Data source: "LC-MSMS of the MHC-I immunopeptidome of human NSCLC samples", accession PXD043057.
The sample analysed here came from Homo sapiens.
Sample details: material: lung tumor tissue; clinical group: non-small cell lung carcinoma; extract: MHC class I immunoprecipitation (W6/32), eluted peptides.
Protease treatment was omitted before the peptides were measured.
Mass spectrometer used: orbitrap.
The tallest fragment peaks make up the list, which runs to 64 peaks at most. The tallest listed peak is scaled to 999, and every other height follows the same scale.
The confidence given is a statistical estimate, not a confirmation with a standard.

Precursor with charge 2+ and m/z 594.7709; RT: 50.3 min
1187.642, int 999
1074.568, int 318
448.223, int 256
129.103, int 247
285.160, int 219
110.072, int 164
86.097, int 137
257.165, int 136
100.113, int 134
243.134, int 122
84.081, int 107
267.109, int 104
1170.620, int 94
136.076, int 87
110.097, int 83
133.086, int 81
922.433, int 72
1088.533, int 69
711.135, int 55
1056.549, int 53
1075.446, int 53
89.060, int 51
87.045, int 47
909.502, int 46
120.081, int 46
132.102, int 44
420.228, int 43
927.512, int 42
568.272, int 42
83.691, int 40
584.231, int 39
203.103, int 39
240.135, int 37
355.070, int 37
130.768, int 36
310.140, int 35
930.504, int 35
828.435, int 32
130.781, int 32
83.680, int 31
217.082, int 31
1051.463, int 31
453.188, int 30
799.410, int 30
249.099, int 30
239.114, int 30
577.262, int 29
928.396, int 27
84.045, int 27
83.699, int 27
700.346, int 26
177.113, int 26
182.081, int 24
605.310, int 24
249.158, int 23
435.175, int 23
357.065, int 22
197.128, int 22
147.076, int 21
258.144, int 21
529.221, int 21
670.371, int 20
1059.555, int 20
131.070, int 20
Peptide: HEWMKSEEL
Certainty: 99%
Modifications: none
Molecular formula: C52H77N13O17S
Mass error: -0.7 ppm
Taxon: Homo sapiens
Residues the ladder does not order: K5-E7
Assigned peaks: 84.045 -> immonium E-H2O, 84.081 -> immonium K-NH3, 86.097 -> immonium L/I, 110.072 -> immonium H, 132.102 -> y1, 239.114 -> a2, 243.134 -> y2-H2O, 249.099 -> b2-H2O, 267.109 -> b2, 435.175 -> b3-H2O, 453.188 -> b3, 529.221 -> b8(2+), 584.231 -> b4, 605.310 -> y5, 922.433 -> y7, 928.396 -> b7, 1051.463 -> y8